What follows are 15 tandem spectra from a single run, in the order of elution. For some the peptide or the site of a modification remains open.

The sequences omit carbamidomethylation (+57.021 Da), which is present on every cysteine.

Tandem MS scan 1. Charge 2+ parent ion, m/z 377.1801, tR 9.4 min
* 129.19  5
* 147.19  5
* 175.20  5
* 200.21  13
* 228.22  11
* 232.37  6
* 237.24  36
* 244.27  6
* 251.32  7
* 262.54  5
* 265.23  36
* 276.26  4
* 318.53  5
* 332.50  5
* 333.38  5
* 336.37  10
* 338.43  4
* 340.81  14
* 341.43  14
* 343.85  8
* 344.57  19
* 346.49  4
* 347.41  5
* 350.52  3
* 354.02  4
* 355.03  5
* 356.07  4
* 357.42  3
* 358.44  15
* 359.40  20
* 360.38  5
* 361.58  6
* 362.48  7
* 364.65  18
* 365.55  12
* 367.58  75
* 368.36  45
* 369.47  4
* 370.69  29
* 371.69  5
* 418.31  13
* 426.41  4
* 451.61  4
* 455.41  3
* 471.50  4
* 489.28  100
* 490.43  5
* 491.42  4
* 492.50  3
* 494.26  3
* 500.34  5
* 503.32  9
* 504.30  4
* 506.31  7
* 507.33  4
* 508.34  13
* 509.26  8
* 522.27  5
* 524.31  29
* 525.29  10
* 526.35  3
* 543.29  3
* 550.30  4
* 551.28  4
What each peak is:
ion	m/z
y1	175.20
y2	232.37
y4	418.31
y5	489.28
b2	265.23
b3	336.37
b5	522.27
a2	237.24
y5 13C	490.43
Putative peptide: TYAADGR, probability 60%

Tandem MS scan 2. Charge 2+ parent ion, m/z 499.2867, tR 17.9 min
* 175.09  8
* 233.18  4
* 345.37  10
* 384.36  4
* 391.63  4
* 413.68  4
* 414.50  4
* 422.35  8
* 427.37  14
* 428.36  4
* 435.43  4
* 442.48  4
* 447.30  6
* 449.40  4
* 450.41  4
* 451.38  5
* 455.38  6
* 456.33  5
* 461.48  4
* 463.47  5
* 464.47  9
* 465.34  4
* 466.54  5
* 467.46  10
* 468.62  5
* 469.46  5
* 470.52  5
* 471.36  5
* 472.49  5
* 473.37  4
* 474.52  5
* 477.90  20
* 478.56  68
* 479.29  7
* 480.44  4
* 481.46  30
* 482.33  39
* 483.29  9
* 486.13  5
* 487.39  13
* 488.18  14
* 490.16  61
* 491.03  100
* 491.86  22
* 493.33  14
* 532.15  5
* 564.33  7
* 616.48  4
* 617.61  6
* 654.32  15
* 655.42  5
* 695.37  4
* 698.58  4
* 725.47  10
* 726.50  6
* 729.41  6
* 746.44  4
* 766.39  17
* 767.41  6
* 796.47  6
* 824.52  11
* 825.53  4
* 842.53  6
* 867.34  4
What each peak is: none
Putative peptide: no peptide assigned

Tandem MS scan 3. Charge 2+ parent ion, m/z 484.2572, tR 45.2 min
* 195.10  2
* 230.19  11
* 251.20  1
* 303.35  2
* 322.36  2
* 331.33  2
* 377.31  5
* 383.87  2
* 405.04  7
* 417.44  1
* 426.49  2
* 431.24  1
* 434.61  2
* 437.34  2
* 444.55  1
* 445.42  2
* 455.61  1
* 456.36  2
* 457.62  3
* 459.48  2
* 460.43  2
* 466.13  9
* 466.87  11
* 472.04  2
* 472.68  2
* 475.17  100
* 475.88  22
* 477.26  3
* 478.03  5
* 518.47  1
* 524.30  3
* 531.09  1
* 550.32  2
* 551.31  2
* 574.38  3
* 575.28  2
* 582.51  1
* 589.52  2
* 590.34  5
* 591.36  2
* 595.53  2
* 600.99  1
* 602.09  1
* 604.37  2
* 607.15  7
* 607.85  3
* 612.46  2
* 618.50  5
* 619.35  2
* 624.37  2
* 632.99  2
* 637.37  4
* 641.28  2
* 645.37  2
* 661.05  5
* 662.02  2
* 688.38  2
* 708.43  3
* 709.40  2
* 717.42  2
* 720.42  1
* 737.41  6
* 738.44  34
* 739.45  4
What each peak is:
ion	m/z
y3	377.31
y4	524.30
y5	637.37
y6	738.44
b2	230.19
b5-NH3	574.38
p-H2O^2	475.17
y6 13C	739.45
Putative peptide: TQTLFTEK, probability 35%

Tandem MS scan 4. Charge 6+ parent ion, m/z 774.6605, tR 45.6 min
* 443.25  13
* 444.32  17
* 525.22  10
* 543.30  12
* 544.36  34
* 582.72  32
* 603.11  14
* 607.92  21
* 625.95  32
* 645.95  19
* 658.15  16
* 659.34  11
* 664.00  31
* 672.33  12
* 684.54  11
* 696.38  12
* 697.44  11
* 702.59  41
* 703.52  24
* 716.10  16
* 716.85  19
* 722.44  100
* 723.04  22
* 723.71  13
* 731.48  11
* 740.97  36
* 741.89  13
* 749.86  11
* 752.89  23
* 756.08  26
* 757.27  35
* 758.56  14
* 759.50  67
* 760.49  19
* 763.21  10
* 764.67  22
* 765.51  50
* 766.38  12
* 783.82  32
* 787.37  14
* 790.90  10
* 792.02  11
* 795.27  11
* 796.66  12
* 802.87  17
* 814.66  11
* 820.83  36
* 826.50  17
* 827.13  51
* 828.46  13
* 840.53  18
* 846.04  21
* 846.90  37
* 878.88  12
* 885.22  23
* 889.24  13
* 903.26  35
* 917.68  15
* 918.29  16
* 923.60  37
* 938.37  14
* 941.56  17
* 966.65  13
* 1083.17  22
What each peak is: none
Putative peptide: unidentified

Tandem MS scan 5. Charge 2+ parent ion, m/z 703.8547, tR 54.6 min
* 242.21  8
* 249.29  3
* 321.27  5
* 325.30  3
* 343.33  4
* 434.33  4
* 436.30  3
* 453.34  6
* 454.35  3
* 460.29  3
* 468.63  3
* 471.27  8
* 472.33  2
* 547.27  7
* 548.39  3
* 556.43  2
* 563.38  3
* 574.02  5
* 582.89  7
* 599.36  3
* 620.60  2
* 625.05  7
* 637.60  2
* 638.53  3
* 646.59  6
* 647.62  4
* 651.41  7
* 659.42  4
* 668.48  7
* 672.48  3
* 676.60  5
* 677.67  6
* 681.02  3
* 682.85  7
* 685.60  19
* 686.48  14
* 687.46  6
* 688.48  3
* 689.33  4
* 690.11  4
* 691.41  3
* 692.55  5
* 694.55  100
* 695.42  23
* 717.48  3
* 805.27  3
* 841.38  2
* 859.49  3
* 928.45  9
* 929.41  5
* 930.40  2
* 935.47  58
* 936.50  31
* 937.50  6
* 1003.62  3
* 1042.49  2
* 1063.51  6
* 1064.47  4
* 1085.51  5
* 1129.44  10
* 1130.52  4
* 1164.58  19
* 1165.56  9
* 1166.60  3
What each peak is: none
Putative peptide: no peptide assigned

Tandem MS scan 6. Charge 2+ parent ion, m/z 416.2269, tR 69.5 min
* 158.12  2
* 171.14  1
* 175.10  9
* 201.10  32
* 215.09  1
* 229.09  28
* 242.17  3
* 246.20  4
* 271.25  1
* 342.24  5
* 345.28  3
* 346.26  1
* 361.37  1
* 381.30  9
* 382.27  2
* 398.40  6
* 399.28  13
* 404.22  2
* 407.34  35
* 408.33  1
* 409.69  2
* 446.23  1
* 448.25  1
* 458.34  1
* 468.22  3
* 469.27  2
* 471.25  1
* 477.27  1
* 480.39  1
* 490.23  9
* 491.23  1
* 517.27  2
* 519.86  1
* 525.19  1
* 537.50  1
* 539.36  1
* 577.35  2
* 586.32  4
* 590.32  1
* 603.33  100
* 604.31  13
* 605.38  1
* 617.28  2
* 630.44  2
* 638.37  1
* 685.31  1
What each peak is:
ion	m/z
y2	246.20
y4	490.23
y5	603.33
b2	229.09
b3	342.24
a2	201.10
p-H2O^2	407.34
y4 13C	491.23
y5 13C	604.31
Putative peptide: DILEDVK, probability 80%

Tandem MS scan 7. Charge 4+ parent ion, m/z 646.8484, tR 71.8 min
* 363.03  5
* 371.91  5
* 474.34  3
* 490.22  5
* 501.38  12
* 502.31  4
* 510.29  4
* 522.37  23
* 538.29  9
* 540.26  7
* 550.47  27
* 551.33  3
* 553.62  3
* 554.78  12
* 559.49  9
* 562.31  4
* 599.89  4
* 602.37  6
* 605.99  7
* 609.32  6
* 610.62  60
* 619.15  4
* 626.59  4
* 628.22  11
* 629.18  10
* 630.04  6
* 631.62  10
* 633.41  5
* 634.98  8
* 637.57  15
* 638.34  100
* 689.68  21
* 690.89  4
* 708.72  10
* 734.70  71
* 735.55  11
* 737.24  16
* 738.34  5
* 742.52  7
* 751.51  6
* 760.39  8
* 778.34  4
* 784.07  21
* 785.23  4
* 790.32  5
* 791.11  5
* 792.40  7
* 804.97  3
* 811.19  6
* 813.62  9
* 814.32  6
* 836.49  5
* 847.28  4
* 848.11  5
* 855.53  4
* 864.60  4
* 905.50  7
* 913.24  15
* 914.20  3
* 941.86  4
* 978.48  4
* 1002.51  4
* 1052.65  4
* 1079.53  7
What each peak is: none
Putative peptide: not identified

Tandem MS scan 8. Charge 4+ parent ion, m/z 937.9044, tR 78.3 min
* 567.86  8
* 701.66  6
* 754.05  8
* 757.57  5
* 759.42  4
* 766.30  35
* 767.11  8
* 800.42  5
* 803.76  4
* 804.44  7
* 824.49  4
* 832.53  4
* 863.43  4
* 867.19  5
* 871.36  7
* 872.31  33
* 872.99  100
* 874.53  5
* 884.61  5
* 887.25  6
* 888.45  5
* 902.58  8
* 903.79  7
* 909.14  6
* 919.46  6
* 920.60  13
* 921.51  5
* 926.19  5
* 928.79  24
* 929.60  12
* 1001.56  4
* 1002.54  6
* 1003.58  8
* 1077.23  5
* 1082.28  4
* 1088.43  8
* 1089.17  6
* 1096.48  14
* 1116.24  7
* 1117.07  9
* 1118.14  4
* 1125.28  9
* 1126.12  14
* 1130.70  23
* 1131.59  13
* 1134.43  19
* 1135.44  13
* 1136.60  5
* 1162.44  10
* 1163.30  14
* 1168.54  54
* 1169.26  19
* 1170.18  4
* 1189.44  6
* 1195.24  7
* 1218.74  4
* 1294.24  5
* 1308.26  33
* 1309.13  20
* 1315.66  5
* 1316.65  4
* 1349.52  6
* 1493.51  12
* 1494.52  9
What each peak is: none
Putative peptide: unidentified

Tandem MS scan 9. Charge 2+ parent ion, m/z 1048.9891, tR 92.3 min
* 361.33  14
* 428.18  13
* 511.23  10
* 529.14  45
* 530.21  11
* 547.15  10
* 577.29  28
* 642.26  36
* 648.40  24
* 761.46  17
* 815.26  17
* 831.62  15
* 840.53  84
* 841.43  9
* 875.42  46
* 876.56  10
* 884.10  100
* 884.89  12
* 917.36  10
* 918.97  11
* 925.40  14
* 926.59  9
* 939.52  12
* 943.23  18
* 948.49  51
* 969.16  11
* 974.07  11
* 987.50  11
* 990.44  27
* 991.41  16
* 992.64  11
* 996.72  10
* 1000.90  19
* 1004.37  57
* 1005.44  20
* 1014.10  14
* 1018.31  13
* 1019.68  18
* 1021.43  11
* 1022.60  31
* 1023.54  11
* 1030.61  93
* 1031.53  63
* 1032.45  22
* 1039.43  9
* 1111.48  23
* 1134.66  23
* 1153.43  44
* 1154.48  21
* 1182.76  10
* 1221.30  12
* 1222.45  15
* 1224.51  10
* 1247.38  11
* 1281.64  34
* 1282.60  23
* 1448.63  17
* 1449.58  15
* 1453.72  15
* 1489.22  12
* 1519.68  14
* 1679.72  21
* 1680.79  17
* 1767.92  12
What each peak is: none
Putative peptide: not identified

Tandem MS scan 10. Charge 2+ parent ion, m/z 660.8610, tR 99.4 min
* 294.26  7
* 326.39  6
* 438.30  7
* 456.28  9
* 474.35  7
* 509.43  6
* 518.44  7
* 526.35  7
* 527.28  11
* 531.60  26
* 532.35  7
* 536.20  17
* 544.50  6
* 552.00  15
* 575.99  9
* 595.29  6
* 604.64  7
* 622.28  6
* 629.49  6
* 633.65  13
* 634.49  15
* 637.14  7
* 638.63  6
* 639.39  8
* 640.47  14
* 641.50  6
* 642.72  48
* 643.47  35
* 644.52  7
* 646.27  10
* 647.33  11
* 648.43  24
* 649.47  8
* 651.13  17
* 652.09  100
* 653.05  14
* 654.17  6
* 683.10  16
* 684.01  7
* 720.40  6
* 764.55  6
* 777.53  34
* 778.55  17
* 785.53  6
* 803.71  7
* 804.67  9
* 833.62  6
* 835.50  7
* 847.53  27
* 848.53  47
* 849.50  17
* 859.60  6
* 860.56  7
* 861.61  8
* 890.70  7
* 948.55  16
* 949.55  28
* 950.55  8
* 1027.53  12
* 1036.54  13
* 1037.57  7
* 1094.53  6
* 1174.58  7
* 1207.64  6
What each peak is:
ion	m/z
y2	294.26
y4	544.50
y5	643.47
b7	777.53
b9	1027.53
b10	1174.58
y4-H2O	526.35
y4-NH3	527.28
y7-H2O	859.60
y7-NH3	860.56
p-H2O^2	652.09
y5 13C	644.52
b7 13C	778.55
Putative peptide: CGLLSFVHIFK, probability 60%

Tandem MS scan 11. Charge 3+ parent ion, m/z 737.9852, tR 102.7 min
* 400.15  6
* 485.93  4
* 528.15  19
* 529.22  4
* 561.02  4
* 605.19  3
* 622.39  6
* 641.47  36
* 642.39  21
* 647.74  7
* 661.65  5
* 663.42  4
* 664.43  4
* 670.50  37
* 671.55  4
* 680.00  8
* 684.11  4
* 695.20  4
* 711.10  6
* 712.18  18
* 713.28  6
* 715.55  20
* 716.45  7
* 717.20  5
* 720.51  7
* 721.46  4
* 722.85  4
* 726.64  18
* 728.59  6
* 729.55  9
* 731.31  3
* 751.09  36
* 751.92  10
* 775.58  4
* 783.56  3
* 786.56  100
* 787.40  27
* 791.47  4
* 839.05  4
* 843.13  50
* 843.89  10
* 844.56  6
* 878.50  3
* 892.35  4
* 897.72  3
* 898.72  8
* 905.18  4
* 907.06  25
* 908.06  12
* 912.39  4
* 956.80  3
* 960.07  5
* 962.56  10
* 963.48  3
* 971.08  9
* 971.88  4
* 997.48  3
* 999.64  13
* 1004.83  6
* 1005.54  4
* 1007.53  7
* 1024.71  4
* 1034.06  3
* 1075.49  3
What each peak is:
ion	m/z
y10^2	622.39
y12^2	715.55
y13^2	751.09
y14^2	786.56
y15^2	843.13
y16^2	907.06
y17^2	971.08
b3	400.15
b4	528.15
b5	641.47
b6	712.18
b4 13C	529.22
b6 13C	713.28
Putative peptide: (-17.03)-QCQQLAAADAMSHLEHMCK, probability 90%
Intensity explained: 49%
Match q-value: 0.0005

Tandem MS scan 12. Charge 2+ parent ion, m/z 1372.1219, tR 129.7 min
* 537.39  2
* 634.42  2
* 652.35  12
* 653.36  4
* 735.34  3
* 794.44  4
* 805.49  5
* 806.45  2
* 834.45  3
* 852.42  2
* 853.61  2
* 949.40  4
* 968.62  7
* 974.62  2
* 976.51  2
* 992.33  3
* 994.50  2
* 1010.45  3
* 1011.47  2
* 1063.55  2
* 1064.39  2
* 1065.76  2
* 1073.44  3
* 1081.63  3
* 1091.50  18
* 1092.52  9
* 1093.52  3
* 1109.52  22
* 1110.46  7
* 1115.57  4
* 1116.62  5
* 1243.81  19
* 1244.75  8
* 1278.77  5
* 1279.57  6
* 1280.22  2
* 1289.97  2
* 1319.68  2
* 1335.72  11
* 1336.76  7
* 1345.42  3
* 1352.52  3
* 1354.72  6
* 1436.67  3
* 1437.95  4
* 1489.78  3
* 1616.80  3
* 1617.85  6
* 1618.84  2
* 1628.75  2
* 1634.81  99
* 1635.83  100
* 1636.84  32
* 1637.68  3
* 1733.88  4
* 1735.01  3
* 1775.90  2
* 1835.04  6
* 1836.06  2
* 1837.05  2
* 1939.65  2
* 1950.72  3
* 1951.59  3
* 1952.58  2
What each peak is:
ion	m/z
y8	805.49
y9	968.62
y10	1115.57
y11	1278.77
y12	1335.72
y13	1436.67
y15	1634.81
y16	1733.88
y17	1835.04
y22^2	1243.81
b7	794.44
b9	1010.45
b10	1109.52
b15	1628.75
b16	1775.90
y15-H2O	1616.80
y15-NH3	1617.85
b9-H2O	992.33
b10-H2O	1091.50
a10	1081.63
y8 13C	806.45
b9 13C	1011.47
b10-H2O 13C	1092.52
b10 13C	1110.46
y12 13C	1336.76
y15-NH3 13C	1618.84
y15 13C	1635.83
y16 13C	1735.01
y17 13C	1836.06
Putative peptide: DAAPEFYDTVPTTGYFYSGANTEVK, probability 90%
Intensity explained: 72%
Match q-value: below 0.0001

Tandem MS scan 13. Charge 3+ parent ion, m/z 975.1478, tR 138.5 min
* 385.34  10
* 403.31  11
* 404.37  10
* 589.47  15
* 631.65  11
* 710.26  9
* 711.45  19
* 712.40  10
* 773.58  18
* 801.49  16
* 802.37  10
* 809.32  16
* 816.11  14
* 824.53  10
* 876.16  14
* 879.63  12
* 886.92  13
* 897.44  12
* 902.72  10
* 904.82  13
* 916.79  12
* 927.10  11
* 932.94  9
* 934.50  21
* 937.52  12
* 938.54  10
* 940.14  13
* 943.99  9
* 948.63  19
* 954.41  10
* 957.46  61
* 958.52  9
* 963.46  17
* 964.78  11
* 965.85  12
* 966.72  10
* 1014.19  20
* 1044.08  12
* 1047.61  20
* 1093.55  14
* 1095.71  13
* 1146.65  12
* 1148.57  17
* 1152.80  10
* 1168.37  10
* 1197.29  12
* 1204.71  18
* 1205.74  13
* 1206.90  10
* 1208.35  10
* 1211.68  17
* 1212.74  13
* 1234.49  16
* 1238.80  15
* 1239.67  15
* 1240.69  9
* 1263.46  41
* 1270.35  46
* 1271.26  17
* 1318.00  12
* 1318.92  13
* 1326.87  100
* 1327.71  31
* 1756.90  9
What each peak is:
ion	m/z
y3	385.34
y5	589.47
y14^2	816.11
y17^2	965.85
y18^2	1014.19
y23^2	1234.49
y24^2	1263.46
b10	897.44
b12	1093.55
b18^2	886.92
b23^2	1168.37
b25^2	1270.35
b26^2	1326.87
y7-H2O	801.49
b21-H2O^2	1044.08
y7-H2O 13C	802.37
Putative peptide: AEVVGPGSSLPVSLSDNYGQM(+15.99)MVGFIPR, probability 75% / AEVVGPGSSLPVSLSDNYGQMM(+15.99)VGFIPR, probability 10%
Protein match: Filamin-A (CGI_10009093, K1RA95)
Location: 476-503

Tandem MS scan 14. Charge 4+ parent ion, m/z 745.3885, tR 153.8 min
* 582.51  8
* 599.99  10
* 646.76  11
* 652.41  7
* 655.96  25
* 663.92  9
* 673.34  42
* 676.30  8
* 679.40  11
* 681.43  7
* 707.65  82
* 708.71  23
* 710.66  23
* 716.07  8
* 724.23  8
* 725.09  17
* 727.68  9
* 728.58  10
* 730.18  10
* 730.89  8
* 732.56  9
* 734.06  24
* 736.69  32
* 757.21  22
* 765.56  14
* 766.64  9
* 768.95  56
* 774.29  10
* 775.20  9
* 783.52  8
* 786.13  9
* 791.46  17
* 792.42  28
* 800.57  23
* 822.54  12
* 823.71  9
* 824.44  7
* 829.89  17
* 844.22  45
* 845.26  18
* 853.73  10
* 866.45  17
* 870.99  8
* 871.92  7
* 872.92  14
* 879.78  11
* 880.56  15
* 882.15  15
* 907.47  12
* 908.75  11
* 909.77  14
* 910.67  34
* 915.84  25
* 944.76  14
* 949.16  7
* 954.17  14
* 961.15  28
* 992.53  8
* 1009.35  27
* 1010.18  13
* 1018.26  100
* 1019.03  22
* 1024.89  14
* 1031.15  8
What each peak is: none
Putative peptide: not identified

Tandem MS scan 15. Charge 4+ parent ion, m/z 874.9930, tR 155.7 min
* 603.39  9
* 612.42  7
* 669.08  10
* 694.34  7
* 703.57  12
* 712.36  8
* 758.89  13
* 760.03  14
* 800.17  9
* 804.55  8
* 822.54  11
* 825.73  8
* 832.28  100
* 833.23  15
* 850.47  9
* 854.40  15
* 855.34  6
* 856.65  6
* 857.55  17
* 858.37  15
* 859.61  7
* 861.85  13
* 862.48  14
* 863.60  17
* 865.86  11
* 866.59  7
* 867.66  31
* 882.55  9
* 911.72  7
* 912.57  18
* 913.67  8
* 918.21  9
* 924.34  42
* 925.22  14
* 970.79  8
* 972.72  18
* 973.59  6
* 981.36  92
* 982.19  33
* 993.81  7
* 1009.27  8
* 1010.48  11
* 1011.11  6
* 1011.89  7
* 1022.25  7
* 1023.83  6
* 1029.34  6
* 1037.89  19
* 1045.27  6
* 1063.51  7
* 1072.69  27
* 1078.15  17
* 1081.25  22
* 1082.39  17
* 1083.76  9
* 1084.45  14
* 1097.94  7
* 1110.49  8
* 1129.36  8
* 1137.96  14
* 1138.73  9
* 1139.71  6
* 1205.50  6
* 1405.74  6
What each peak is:
ion	m/z
y9	912.57
y17^2	832.28
y18^2	867.66
y19^2	924.34
y20^2	981.36
y21^2	1037.89
y22^2	1081.25
y23^2	1137.96
y32^3	1083.76
b9	1009.27
b10	1110.49
b17^2	918.21
b11-H2O	1205.50
b13-H2O	1405.74
b19^2 or y30-H2O^3	1010.48
y9 13C	913.67
Putative peptide: TFTTDDLSQTLLSLNLAPSAVLIAVPGKPSVISK, probability 90%
Intensity explained: 44%
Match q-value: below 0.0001

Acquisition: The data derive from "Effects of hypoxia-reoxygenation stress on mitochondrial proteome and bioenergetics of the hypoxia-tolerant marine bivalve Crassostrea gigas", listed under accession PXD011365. Origin (species): Magallana gigas. Sample conditions: material: gill mitochondria; extract: phosphoprotein-enriched mitochondrial proteins. enzyme=trypsin. Fragmented by CID. MS2 resolution: low (0.5 m/z tolerance).